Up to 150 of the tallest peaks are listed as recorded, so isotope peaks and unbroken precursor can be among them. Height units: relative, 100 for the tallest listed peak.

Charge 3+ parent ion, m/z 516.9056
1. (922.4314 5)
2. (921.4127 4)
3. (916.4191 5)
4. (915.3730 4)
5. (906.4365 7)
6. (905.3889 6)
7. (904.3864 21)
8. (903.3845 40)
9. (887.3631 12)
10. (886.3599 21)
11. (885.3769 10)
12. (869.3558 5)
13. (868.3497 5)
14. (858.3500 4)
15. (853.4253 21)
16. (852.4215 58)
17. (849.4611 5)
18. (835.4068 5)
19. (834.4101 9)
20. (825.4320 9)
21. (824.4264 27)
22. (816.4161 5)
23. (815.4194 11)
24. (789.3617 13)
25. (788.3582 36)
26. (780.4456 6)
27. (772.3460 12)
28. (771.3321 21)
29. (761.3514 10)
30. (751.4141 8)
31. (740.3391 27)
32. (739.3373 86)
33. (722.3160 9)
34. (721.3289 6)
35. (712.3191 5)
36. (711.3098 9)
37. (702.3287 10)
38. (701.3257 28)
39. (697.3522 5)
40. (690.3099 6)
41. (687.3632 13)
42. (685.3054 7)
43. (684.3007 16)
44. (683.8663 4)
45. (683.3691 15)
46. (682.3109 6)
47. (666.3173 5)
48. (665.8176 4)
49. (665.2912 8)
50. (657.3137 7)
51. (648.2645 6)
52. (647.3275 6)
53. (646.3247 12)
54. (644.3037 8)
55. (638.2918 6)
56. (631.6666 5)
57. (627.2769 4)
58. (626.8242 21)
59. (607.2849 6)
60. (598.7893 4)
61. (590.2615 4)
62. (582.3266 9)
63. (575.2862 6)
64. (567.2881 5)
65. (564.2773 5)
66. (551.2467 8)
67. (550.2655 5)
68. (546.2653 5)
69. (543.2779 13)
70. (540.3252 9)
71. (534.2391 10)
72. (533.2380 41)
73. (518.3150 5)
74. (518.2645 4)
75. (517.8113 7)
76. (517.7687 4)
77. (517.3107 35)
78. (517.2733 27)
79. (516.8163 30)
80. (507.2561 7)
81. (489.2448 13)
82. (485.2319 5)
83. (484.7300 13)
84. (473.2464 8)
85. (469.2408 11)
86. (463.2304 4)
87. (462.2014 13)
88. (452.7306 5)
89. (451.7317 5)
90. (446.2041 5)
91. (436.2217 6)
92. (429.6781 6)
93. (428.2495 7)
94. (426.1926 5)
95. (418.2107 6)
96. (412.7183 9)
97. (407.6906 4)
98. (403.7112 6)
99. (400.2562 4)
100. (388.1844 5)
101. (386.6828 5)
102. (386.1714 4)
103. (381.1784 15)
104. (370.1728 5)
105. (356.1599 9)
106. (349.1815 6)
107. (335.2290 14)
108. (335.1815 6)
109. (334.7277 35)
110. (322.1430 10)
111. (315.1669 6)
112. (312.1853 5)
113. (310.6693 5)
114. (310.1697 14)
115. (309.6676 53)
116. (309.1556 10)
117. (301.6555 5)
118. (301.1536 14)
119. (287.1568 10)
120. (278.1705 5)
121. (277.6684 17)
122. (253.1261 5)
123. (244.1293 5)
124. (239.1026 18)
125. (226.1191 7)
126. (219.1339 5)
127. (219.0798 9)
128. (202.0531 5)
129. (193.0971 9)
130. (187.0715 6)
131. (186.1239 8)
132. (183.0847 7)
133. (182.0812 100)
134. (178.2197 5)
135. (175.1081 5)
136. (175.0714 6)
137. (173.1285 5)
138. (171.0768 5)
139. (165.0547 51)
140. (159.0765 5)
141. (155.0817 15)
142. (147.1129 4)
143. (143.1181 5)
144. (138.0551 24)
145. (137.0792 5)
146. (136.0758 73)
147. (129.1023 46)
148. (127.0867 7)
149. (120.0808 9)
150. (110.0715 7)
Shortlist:
1. AM[Oxidation]KDALDSGKYNGY - 99%
Molecular formula: C66H101N17O24S
Calculated mass: 1547.6926 Da
Bonds covered: 11 of 13
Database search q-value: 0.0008
Protein: Tyrosine aminotransferase (TAT, P17735)
Protein's organism: Homo sapiens
Order taken from the database: K3-D4, K10-Y11
Matched peaks:
ion	m/z
Y immonium	136.0758
Y immonium M+1	137.0792
b2-CH4SO	155.0817
y1	182.0812
y1 M+1	183.0847
b2	219.0798
y2	239.1026
internal-KDA	315.1669
b7^2	381.1784
y7-NH3^2	386.1714
internal-DSGK	388.1844
internal-KDAL	428.2495
internal-SGKY	436.2217
b4	462.2014
internal-GKYN	463.2304
b5-CH4SO	469.2408
b5	533.2380
b5 M+1	534.2391
b6-CH4SO	582.3266
b11^2	598.7893
y5-NH3	627.2769
y5	644.3037
b6	646.3247
b6 M+1	647.3275
y12^2	665.8176
y12^2 M+1	666.3173
y6-NH3	684.3007
y6-NH3 M+1	685.3054
b7-CH4SO	697.3522
y6	701.3257
y6 M+1	702.3287
y13^2	739.3373
b7	761.3514
y7-NH3	771.3321
y7	788.3582
y7 M+1	789.3617
y8-H2O	885.3769
y8-NH3	886.3599
y8-NH3 M+1	887.3631
y8	903.3845
y8 M+1	904.3864
y8 M+2	905.3889

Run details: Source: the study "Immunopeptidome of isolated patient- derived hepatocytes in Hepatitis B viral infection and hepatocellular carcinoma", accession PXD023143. Sample origin: Homo sapiens. The peptides were analyzed without enzymatic digestion. Recorded with HCD fragmentation (instrument: Orbitrap Fusion Lumos).